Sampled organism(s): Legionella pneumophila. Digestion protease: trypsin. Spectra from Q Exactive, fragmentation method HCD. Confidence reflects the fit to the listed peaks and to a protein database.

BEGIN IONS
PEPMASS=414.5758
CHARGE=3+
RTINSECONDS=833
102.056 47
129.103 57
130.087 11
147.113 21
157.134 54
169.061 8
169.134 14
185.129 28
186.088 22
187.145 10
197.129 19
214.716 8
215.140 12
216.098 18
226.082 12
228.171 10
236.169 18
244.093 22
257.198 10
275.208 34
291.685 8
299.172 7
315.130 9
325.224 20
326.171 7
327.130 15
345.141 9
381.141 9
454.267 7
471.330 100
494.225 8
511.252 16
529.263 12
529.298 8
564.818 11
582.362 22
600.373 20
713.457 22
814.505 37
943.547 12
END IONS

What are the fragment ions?
- y4, 471.330
- y1-H2O, 129.103
- a2, 157.134
- imm. E, 102.056
- y7, 814.505
- y2, 275.208
- b2, 185.129
- y5-H2O, 582.362
- AN internal, 186.088
- y6, 713.457
- NE internal, 244.093
- y1, 147.113
- y5, 600.373
- PVK internal, 325.224
- PV internal, 197.129
- y4++, 236.169
- NE-CO internal, 216.098
- b5-H2O, 511.252
- NET-H2O internal, 327.130
- PV-CO internal, 169.134
- NE-H2O internal, 226.082
- b5, 529.263
- y8, 943.547
- TL internal, 215.140
- y1-NH3, 130.087
- y10++, 564.818
- VK internal, 228.171
- y2-H2O, 257.198
- TL-CO internal, 187.145
- ANE internal, 315.130
- NET internal, 345.141
- y5-H2O++, 291.685
- y9++, 529.298
- EPV internal, 326.171
- EPVK internal, 454.267
- b3, 299.172

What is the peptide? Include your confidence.
LANETLEPVKK
Match confidence: confident

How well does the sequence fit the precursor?
Computed m/z 414.5748, giving +2.3 ppm error.

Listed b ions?
b2, b3 and b5.